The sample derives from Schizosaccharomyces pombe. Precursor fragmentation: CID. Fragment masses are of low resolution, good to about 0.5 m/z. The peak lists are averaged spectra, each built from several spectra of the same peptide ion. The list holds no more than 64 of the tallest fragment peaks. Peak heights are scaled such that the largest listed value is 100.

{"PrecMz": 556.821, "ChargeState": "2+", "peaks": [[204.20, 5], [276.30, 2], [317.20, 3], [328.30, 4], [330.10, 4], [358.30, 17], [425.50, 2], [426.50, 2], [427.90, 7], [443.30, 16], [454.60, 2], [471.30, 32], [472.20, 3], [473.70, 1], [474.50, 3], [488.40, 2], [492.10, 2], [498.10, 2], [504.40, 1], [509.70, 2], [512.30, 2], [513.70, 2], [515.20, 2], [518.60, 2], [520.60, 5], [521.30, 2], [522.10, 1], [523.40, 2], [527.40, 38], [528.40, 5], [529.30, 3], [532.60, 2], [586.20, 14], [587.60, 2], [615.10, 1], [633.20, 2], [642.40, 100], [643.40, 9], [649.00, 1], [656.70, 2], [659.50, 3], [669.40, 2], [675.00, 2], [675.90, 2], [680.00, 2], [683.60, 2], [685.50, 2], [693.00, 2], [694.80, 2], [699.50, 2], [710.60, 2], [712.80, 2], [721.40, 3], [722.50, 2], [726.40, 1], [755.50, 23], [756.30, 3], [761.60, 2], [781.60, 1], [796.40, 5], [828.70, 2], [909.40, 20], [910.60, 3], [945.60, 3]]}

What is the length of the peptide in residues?
Its length is 10 residues.

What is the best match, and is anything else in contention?
Q(pyro)FVIDPLIGK
Confidence: 0.99

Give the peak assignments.
642.40: y6, 527.40: y5, 471.30: b4, 755.50: y7, 909.40: b8, 358.30: b3, 443.30: a4, 586.20: b5, 643.40: y6+i, 427.90: y8²⁺, 204.20: y2, 796.40: b7, 528.40: y5+i, 317.20: y3, 472.20: b4+i, 910.60: b8+i

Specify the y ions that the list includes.
y2, y3, y5, y6, y7 and y8.